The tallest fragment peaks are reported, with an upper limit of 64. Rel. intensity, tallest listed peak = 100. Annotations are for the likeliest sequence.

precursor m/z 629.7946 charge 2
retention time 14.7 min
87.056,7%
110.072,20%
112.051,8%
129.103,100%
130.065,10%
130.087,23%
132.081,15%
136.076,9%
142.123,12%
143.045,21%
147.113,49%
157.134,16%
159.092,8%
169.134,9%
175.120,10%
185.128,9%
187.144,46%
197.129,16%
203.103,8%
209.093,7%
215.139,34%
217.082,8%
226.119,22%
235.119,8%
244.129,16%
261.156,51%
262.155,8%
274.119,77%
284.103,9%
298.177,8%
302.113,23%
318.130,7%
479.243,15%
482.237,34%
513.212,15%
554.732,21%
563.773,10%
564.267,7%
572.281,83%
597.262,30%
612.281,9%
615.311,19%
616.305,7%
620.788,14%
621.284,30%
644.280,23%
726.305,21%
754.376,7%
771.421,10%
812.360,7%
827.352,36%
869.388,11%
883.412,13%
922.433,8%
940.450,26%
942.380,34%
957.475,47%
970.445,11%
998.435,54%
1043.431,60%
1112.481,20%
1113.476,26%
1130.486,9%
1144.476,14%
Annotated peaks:
147.113,y1
261.156,y2
615.311,y6
957.475,y9
479.243,y9^2
572.281,y10^2
302.113,b2
644.280,b5
869.388,b8
998.435,b9
1112.481,b10
129.103,y1-H2O
130.087,y1-NH3
244.129,y2-NH3
940.450,y9-NH3
563.773,y10-NH3^2
284.103,b2-H2O
274.119,a2
970.445,a9
620.788,precursor-H2O^2
621.284,precursor-NH3^2
226.119,PGA internal
87.056,imm N
159.092,imm W
262.155,y2 M+1
564.267,y10-NH3^2 M+1
616.305,y6 M+1
1113.476,b10 M+1
Best match: DWGERPGAENK
How sure: very high, 99%
Mods: none; Molecular formula: C53H79N17O19; Calculated monoisotopic mass: 1257.5738 Da; Mass error: +0.7 ppm; Cleavages seen: 6 of 10; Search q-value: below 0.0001; Organism: Photorhabdus laumondii

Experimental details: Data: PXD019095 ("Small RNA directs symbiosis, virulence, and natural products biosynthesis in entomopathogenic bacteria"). Organism: Photorhabdus laumondii. Enzyme: trypsin. The mass spectrometer used for acquisition was Q Exactive.